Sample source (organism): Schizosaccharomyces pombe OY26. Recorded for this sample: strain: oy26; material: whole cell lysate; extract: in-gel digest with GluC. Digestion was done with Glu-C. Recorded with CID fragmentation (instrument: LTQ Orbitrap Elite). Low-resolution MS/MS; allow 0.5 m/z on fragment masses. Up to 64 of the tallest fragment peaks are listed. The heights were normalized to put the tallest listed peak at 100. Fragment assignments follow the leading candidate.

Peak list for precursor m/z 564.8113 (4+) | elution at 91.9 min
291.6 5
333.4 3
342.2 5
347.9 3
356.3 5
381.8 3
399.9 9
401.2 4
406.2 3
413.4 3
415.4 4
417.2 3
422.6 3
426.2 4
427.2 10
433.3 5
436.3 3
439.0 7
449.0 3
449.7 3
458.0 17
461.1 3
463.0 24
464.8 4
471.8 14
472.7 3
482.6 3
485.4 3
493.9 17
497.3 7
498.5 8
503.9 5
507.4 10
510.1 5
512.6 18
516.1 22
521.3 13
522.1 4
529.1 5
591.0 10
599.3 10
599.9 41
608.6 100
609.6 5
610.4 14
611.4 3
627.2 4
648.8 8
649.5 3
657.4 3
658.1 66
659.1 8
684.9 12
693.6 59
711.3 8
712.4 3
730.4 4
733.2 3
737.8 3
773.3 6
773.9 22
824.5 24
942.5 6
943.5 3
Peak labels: b8 2+ (471.8), y9 2+ (493.9), b4 (497.3), y14 3+ (516.1), b9 2+ (521.3), y11-H2O 2+ (599.3), y11 2+ (608.6), b5 (610.4), b5 isotope (611.4), y12 2+ (658.1), y13 2+ (693.6), b6 (711.3), y6 (730.4), b8 (942.5), b8 isotope (943.5)
Leading candidate: LRNLLTC[+57.0215]AVQTANAALNRKE (very high)
PTMs: carbamidomethylation on C7
Calculated mass: 2255.2168 Da
Error: -0.3 ppm
Bonds covered: 8 of 19
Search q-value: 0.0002
Source protein: Probable succinate dehydrogenase [ubiquinone] flavoprotein subunit, mitochondrial (sdh1, Q9UTJ7)
Stretches of unproven order: L1-L4, Q10-T11, A12-A14, A15-E20